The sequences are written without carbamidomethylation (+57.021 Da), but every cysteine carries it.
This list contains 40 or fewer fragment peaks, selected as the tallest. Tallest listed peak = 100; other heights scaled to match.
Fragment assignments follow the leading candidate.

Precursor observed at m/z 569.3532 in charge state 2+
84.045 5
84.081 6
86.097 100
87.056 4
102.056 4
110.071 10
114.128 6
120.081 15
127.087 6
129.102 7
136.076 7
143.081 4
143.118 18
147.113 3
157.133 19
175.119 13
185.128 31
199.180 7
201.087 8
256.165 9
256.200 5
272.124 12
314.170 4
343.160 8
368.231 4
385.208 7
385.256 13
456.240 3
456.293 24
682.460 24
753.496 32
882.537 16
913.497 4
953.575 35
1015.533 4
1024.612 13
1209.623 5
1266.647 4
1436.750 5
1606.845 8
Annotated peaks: y1 +R (175.119), y3 +PI (385.256), y4 +A (456.293), y6 +LL (682.460), y7 +A (753.496), y8 +E (882.537), y9 +A (953.575), y10 +A (1024.612), b2 +IA (185.128), b3 +A (256.165), b4 +E (385.208), b5 +A (456.240), y3-NH3 (368.231), a2 (157.133), int AA (143.081), int AE (201.087), int AAE (272.124), int EAL (314.170), int AAEA (343.160), imm. E-H2O (84.045), imm. L/I (86.097), imm. E (102.056)
Matches:
1. IAAEALLAPIR: 0.99
Modified residues: none; Formula: C52H92N14O14; Theoretical neutral mass: 1136.6917 Da; Matched intensity: 76%; Cleavages seen: 8 of 10; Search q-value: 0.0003

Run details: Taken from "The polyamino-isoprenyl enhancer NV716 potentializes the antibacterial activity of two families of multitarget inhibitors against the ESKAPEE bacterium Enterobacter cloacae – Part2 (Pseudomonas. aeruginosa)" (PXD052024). The analysed material came from Pseudomonas aeruginosa BWHPSA046. Sample conditions: strain: PAO1; material: total cell lysate; extract: streptavidin enrichment of desthiobiotin-clicked proteins. Peptides were produced with trypsin as the protease. The mass spectrometer was Q Exactive Plus. Fragments with a clear isotope pattern were recalculated as singly charged ions.